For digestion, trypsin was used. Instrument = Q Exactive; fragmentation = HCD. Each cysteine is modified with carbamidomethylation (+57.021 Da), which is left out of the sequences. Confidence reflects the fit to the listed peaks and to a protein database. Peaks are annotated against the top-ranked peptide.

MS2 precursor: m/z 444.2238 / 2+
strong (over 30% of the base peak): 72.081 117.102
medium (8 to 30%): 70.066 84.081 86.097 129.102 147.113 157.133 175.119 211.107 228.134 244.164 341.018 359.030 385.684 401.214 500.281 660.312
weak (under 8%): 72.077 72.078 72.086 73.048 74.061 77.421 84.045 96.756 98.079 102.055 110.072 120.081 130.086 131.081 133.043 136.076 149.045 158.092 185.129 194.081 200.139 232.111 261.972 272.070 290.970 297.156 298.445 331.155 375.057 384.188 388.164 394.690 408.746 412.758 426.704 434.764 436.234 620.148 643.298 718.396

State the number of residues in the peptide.
7 residues long.

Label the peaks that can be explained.
| m/z | ion |
|---|---|
| 72.081 | V immonium |
| 401.214 | y3 |
| 660.312 | y5 |
| 228.134 | b2 |
| 385.684 | y6-H2O^2 |
| 211.107 | b2-NH3 |
| 175.119 | y1 |
| 500.281 | y4 |
| 70.066 | P immonium |
| 388.164 | b3 |
| 384.188 | y3-NH3 |
| 84.045 | E-H2O immonium |
| 102.055 | E immonium |
| 133.043 | C(cam) immonium |
| 394.690 | y6^2 |
| 158.092 | y1-NH3 |
| 200.139 | a2 |

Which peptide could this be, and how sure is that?
VQCVPER 99%